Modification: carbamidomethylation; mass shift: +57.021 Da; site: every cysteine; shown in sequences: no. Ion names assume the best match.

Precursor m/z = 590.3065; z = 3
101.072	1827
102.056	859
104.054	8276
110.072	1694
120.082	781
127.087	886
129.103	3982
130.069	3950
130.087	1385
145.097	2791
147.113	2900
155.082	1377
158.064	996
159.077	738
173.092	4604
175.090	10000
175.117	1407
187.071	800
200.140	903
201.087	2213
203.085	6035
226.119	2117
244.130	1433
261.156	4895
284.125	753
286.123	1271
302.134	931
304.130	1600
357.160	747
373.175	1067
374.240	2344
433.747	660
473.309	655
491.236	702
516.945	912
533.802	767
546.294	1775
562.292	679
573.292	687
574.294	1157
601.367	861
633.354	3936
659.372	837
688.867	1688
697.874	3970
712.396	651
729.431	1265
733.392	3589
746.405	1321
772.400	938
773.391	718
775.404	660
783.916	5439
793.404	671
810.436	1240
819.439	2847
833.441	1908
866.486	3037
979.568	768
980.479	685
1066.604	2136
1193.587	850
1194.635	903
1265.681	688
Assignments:
m/z 147.113: y1 +K
m/z 261.156: y2 +N
m/z 374.240: y3 +L
m/z 473.309: y4 +V
m/z 601.367: y5 +Q
m/z 729.431: y6 +Q
m/z 866.486: y7 +H
m/z 433.747: y7²⁺
m/z 979.568: y8 +L
m/z 1066.604: y9 +S
m/z 533.802: y9²⁺
m/z 633.354: y11²⁺ +AQ
m/z 697.874: y12²⁺ +E
m/z 733.392: y13²⁺ +A
m/z 783.916: y14²⁺ +T
m/z 819.439: y15²⁺ +A
m/z 203.085: b2 +MA
m/z 304.130: b3 +T
m/z 129.103: y1-H2O
m/z 130.087: y1-NH3
m/z 244.130: y2-NH3
m/z 712.396: y6-NH3
m/z 688.867: y12-H2O²⁺
m/z 775.404: y14-NH3²⁺
m/z 810.436: y15-H2O²⁺
m/z 286.123: b3-H2O
m/z 357.160: b4-H2O
m/z 175.090: a2
m/z 145.097: internal-AT-CO
m/z 155.082: internal-AT-H2O
m/z 173.092: internal-AT
m/z 201.087: internal-AE
m/z 284.125: internal-TAE-H2O
m/z 302.134: internal-TAE
m/z 373.175: internal-ATAE
m/z 101.072: Imm-Q
m/z 102.056: Imm-E
m/z 104.054: Imm-M
m/z 110.072: Imm-H
Best match: MATAEAQSLHQQVLNK
Chance of being right: 99%
Modifications: none
Monoisotopic mass: 1767.8938 Da
Error: +2.2 ppm
Cleavages seen: 14 of 15
Source protein: Xin actin-binding repeat-containing protein 1 (XIRP1, Q702N8)
Protein positions: 1060-1075
Species: Homo sapiens
Observed mass: 1767.898 Da
Stretches of unproven order: A6-Q7

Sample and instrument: Derived from Homo sapiens. Sample conditions: run type: pooled QC; method: Q Exactive HF-X, label-free data-dependent acquisition, unfractionated. Protease: trypsin. The fragmentation method was HCD.